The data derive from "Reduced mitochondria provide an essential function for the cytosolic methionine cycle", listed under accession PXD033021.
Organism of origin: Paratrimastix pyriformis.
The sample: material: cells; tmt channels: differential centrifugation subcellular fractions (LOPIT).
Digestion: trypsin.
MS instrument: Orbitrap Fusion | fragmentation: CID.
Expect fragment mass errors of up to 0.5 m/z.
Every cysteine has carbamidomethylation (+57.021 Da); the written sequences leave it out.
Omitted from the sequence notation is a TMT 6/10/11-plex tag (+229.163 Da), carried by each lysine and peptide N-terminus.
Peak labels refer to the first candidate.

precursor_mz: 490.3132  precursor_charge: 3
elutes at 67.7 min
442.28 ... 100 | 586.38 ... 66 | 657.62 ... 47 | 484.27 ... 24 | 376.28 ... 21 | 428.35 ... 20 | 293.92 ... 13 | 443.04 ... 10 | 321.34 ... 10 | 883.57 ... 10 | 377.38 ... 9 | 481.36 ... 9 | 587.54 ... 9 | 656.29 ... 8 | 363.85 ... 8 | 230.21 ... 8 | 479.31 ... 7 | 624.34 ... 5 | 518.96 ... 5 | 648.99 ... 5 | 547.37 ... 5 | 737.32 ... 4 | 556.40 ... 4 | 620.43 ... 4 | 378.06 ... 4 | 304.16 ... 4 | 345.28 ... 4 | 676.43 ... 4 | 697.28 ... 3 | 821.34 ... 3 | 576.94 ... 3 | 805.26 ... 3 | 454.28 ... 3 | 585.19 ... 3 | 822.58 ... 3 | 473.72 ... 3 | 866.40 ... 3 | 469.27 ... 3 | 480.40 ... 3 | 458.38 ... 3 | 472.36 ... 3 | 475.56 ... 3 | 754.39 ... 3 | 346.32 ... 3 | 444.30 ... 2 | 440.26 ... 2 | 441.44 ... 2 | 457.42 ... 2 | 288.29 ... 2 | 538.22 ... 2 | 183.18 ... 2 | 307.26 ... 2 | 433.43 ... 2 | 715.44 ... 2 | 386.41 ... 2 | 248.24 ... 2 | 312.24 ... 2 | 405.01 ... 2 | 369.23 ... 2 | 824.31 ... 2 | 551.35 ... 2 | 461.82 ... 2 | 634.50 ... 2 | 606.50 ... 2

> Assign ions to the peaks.
376.28 = y1 | 586.38 = y3 | 293.92 = y3++ | 715.44 = y4 | 458.38 = y6++ | 386.41 = b1 | 457.42 = b2 | 321.34 = b4++ | 754.39 = b5 | 883.57 = b6 | 442.28 = b6++ | 484.27 = precursor-H2O+++ | 587.54 = y3 M+1

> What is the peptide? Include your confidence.
RAPSIEPLK (secure)

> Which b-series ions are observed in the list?
b1, b2, b4, b5 and b6.

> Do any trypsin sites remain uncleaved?
1; cleavage was missed after R1.